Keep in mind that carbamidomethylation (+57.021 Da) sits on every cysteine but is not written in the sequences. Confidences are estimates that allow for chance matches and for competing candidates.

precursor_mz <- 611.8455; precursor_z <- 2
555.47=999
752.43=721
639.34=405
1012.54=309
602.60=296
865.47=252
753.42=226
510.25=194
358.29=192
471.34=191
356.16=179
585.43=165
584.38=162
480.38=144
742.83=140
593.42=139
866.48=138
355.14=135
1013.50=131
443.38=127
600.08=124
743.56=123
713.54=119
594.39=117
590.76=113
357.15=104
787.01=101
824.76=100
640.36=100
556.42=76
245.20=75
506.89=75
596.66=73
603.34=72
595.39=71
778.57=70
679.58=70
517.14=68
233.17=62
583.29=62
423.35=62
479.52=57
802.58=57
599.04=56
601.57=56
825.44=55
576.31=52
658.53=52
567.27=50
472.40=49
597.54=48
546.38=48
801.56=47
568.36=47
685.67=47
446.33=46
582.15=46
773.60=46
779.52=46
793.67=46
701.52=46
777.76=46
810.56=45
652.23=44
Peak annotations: 423.35 y3 | 510.25 y4 | 639.34 y5 | 752.43 y6 | 865.47 y7 | 1012.54 y8 | 506.89 y8++ | 555.47 y9++ | 358.29 b3 | 471.34 b4 | 584.38 b5 | 713.54 b6 | 443.38 a4 | 472.40 b4 iso1 | 640.36 y5 iso1 | 753.42 y6 iso1 | 866.48 y7 iso1 | 1013.50 y8 iso1
Likeliest peptide: LPFILESFTR
Certainty: near certain
Molecular formula: C59H91N13O15 | Calculated monoisotopic mass: 1221.6758 Da | Precursor error: +0.6 ppm | Bond coverage: 7 of 9 | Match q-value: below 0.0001 | Order not shown by the fragments: F8-R10

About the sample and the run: Species sampled: Magallana gigas. Sample conditions: material: gill mitochondria; extract: phosphoprotein-enriched mitochondrial proteins. The proteins underwent trypsin digestion. MS2 resolution: low (0.5 m/z tolerance).